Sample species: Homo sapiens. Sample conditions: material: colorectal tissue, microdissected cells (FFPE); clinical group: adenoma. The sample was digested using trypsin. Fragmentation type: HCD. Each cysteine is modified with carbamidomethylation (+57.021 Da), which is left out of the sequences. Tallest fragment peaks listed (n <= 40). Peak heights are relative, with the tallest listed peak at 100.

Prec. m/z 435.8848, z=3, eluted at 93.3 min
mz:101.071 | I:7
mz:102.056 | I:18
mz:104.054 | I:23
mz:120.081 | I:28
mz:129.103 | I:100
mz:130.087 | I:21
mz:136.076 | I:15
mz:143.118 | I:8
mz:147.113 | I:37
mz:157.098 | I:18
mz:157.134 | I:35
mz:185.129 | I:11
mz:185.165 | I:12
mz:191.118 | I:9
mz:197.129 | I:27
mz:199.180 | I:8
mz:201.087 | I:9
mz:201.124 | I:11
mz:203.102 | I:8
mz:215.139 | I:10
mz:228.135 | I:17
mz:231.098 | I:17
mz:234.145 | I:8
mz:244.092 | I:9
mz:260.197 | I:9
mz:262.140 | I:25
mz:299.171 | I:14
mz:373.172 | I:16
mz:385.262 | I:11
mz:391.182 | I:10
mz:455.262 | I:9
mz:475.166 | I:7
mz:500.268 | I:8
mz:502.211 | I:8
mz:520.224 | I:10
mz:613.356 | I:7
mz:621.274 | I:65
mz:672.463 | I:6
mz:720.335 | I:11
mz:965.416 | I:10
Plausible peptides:
- GVAINMVTEEDK | 0.99
Mods: none | Elemental formula: C54H92N14O21S | Monoisotopic mass: 1304.6282 Da | Precursor error: +3.3 ppm | Bonds covered: 9 of 11 | Taxon: Homo sapiens
Fragment assignments: 129.103 -> a(2); 621.274 -> y(5); 147.113 -> y(1); 157.134 -> int(AI-CO); 262.140 -> y(2); 104.054 -> imm M; 130.087 -> y(1)-NH3; 157.098 -> b(2); 102.056 -> imm E; 231.098 -> int(TE); 228.135 -> b(3); 373.172 -> y(3)-H2O; 299.171 -> int(AIN); 201.124 -> int(VT); 185.129 -> int(AI); 720.335 -> y(6); 520.224 -> y(4); 391.182 -> y(3); 455.262 -> b(5); 502.211 -> y(4)-H2O; 203.102 -> int(TE-CO); 475.166 -> int(TEED)